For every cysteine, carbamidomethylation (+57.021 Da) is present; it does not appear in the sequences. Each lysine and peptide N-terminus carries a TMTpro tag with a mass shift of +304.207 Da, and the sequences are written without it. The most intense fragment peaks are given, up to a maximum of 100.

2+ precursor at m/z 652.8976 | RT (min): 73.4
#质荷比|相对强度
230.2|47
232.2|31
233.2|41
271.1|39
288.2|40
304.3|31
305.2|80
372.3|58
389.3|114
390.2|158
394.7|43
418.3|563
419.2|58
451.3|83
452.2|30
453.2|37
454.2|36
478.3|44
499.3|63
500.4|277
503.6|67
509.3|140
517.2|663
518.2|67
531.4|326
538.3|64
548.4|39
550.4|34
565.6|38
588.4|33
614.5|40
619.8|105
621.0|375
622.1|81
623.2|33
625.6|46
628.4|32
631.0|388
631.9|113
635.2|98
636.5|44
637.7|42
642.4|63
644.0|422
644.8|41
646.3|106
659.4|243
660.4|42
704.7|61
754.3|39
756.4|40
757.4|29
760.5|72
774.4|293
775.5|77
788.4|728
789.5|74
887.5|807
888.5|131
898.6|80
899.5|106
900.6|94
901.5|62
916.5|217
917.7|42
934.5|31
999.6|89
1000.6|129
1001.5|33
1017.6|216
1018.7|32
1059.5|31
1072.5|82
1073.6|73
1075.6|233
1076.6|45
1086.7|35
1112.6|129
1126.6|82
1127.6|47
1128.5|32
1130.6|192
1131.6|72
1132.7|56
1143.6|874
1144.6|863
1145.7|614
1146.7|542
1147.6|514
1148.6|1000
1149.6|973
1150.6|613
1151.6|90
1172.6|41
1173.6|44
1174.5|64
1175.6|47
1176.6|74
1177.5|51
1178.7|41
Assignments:
271.1: y2-NH3+
288.2: y2+
372.3: y3-NH3+
389.3: y3+
390.2: a1+
418.3: b1+
419.2: b1+ isotope
499.3: y4-H2O+
517.2: y4+
518.2: y4+ isotope
531.4: b2+
628.4: y5-H2O+
642.4: b3-NH3+
644.0: prec-H2O++
646.3: y5+
659.4: b3+
660.4: b3+ isotope
756.4: y6-H2O+
760.5: a4+
774.4: y6+
775.5: y6+ isotope
788.4: b4+
789.5: b4+ isotope
887.5: y7+
888.5: y7+ isotope
899.5: b5-NH3+
916.5: b5+
917.7: b5+ isotope
999.6: b6-H2O+
1000.6: b6-NH3+
1001.5: b6-NH3+ isotope
1017.6: b6+
1018.7: b6+ isotope
1112.6: b7-H2O+
1130.6: b7+
1131.6: b7+ isotope
Proposed peptides: {"LLQEQTLR": "99%"}
Chemical formula: C51[13C]7H102N14[15N]2O17
Calculated mass: 1303.7784 Da
Precursor mass error: +1.7 ppm
Explained intensity: 39%
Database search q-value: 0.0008
Neutral mass: 1303.781 Da
Residues the ladder does not order: none

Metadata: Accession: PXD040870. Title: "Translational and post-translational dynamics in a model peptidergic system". Sample origin: Rattus norvegicus. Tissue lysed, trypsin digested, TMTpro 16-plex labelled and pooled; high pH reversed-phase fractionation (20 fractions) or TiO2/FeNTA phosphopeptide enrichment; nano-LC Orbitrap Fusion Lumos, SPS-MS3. Recorded for this sample: strain: Sprague Dawley; material: supraoptic nucleus (neuronal cell bodies); group: treatments mixed within TMT plex: control and 48 h water deprivation; fraction: 13. Proteolytic enzyme: trypsin. The measurements used Orbitrap Fusion Lumos as the mass spectrometer and CID for fragmentation. Low-resolution MS/MS; allow 0.5 m/z on fragment masses.